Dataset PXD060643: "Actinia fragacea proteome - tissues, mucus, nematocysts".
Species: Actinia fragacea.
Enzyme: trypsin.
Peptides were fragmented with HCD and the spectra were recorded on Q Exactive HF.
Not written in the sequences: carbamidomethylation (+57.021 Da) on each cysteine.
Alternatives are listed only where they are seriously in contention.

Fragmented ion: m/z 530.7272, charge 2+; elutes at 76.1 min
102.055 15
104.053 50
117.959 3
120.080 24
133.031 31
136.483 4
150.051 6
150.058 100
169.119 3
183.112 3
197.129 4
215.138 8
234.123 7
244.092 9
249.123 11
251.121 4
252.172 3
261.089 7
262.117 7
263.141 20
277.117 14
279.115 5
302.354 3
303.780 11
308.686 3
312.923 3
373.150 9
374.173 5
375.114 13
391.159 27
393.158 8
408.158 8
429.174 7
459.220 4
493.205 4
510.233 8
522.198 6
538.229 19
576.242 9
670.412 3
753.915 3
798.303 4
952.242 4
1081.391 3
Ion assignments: 102.055 = Imm-E, 104.053 = Imm-M, 120.080 = Imm-F, 150.058 = y1, 234.123 = internal NF-CO, 244.092 = internal EN, 249.123 = a2, 251.121 = internal FM-CO, 261.089 = internal ME, 262.117 = internal NF, 263.141 = y2, 277.117 = b2, 279.115 = internal FM, 373.150 = b3-H2O, 374.173 = y3-H2O, 391.159 = b3, 393.158 = internal NFM, 408.158 = internal FME, 510.233 = a4, 522.198 = internal ENFM, 538.229 = b4, 798.303 = b6
Possible sequences:
1) FENFMELM 98%
PTMs: none
Elemental formula: C48H69N9O14S2
Error: -0.7 ppm
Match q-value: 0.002
Source protein: Calmodulin-like protein 12 (LOC116305655, A0A6P8IVY0)
Specificity: one end was not made by the enzyme
Residues the ladder does not order: F1-E2, M5-E6